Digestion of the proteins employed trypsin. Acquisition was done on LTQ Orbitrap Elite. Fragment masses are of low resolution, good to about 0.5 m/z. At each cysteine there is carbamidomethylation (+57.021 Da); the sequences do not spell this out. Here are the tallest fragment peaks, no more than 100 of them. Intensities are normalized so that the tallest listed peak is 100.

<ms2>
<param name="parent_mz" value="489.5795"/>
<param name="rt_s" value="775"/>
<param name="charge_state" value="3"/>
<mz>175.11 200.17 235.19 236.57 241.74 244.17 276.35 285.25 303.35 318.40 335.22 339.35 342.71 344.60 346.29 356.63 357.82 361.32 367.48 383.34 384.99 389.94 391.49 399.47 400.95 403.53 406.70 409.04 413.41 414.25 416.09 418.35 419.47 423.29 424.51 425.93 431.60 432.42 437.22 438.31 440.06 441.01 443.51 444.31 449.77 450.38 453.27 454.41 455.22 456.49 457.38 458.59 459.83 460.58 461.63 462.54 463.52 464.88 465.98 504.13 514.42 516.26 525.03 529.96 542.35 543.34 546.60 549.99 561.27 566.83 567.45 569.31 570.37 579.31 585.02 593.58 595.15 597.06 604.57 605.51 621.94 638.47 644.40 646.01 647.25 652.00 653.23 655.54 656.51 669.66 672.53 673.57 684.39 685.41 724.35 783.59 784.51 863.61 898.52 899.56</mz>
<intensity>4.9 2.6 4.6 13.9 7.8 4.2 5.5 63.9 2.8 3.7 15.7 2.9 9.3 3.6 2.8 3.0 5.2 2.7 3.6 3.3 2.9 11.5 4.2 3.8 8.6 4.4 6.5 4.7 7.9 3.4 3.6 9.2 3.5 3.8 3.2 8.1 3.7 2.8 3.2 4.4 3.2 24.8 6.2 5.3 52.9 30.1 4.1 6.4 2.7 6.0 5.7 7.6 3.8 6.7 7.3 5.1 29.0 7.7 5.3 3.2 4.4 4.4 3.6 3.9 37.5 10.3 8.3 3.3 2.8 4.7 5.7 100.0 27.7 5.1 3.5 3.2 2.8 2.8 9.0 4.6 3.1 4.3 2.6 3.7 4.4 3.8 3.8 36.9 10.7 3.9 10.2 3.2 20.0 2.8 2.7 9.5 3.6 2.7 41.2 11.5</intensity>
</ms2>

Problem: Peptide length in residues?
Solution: Residues: 11.

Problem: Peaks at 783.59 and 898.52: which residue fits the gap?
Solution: Observed 114.93, residue mass 115.03, matched to aspartate (D).

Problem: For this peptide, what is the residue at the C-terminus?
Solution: Arginine, R.

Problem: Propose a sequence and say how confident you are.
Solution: RQQELKDPHCR (0.99)

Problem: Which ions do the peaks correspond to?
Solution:
m/z 175.11: y1+
m/z 285.25: b2+
m/z 335.22: y2+
m/z 342.71: y5++
m/z 441.01: b7-H2O++
m/z 449.77: b7++
m/z 463.52: y7++
m/z 542.35: b4+
m/z 543.34: b4+ 13C
m/z 569.31: y4+
m/z 570.37: y4+ 13C
m/z 655.54: b5+
m/z 656.51: b5+ 13C
m/z 684.39: y5+
m/z 685.41: y5+ 13C
m/z 783.59: b6+
m/z 784.51: b6+ 13C
m/z 898.52: b7+
m/z 899.56: b7+ 13C

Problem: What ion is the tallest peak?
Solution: m/z 569.31 is labelled y4+, which refers to the last 4 residues (PHCR), charge 1+.

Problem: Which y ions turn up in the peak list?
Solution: y1, y2, y4, y5 and y7.

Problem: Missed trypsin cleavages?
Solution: missed=2; after R1 and K6.